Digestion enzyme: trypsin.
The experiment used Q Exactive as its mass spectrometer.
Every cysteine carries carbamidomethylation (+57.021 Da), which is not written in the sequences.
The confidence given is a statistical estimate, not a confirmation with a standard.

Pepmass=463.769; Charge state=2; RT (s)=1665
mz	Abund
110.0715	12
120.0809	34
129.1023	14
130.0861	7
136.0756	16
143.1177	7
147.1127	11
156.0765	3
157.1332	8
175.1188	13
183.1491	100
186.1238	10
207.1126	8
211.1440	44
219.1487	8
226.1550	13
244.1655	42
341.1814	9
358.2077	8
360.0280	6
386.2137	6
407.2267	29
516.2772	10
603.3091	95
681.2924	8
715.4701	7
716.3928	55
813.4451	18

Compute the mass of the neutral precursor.
Using (m/z − 1.00728) × 2, the mass is 925.523 Da.

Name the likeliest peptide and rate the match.
  IPLSGTNPK [high, 99%]

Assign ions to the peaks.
[(129.1023, "y1-H2O"), (130.0861, "y1-NH3"), (147.1127, "y1"), (183.1491, "a2"), (211.1440, "b2"), (226.1550, "y2-H2O"), (244.1655, "y2"), (341.1814, "y3-NH3"), (358.2077, "y3"), (407.2267, "y8²⁺"), (516.2772, "y5"), (603.3091, "y6"), (716.3928, "y7"), (813.4451, "y8")]

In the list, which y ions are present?
y1, y2, y3, y5, y6, y7 and y8.

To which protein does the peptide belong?
Glutamine synthetase (Synpcc7942_2156, Q31L83), residues 348 to 356; the same sequence is also encoded elsewhere (other genes: 2).

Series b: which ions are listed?
b2.

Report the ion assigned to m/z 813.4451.
m/z 813.4451 is due to y8, that is, the last 8 residues (PLSGTNPK), charge 1+.